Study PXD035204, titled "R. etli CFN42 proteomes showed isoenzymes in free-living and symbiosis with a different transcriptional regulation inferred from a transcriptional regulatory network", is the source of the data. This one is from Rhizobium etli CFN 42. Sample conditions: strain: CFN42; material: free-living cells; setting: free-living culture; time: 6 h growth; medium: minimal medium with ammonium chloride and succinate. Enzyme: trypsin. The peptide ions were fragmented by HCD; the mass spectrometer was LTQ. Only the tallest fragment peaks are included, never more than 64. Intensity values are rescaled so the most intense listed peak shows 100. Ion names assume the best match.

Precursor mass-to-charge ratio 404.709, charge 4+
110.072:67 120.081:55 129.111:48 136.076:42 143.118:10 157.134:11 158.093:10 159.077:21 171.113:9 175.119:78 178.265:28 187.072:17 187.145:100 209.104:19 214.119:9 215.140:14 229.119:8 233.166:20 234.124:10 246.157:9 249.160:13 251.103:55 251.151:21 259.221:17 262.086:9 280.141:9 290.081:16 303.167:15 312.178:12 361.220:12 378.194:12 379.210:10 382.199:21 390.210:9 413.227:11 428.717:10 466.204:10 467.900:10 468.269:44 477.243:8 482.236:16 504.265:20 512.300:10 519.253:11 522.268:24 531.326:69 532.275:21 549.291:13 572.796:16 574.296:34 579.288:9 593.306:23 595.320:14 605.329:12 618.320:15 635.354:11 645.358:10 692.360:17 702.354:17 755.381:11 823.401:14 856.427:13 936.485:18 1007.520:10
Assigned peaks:
m/z 175.119: y1+ +R
m/z 312.178: y2+ +H
m/z 468.269: y4+ +GV
m/z 605.329: y5+ +H
m/z 303.167: y5++
m/z 692.360: y6+ +S
m/z 823.401: y7+ +M
m/z 936.485: y8+ +L
m/z 1007.520: y9+ +A
m/z 504.265: y9++
m/z 572.796: y10++ +H
m/z 382.199: y10+++
m/z 467.900: y13+++ +DAA
m/z 215.140: b2+ +TL
m/z 158.093: y1-NH3+
m/z 187.145: a2+
m/z 280.141: internal AAH
m/z 110.072: imm. H
What it could be: {"TLDAAHALMSHGVHR": 0.99}
Matched intensity: 36%
Backbone bonds with an ion: 10 of 14
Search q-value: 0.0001
Source protein: Hypothetical conserved protein (RHE_CH02815, Q2K6F3)
Protein's organism: Rhizobium etli
Observed mass: 1614.807 Da